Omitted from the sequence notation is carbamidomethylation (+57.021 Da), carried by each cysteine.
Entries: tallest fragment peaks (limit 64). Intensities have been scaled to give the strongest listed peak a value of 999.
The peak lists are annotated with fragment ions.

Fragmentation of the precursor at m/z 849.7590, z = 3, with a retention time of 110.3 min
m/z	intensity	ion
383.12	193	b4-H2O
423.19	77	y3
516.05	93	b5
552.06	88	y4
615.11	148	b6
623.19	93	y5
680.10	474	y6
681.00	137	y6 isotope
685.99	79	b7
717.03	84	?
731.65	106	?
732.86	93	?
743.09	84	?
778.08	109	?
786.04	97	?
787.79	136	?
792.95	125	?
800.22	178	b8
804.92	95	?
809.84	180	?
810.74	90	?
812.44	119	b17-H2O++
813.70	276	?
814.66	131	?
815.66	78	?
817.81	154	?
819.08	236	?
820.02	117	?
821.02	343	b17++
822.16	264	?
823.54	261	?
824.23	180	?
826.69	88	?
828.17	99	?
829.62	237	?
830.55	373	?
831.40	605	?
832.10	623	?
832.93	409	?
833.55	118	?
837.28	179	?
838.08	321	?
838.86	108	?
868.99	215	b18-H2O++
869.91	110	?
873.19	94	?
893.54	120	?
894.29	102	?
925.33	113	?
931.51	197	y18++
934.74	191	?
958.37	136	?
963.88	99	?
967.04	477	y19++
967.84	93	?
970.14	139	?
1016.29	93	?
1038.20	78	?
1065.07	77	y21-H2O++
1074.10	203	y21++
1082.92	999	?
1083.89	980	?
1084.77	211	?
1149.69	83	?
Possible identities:
#1 [+27.9949]-AEATDVANAVLDGSDAILLGAETFR 85%
PTMs: formylation on the N-terminus | Chemical formula: C109H175N29O41 | Monoisotopic mass: 2546.2500 Da | Precursor error: +2.0 ppm | Observed mass: 2546.255 Da | Stretches of unproven order: A1-T4, A9-I17, T23-R25

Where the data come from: The digestion used trypsin. Fragmented by CID. Fragments were measured at unit resolution, so match them within 0.5 m/z.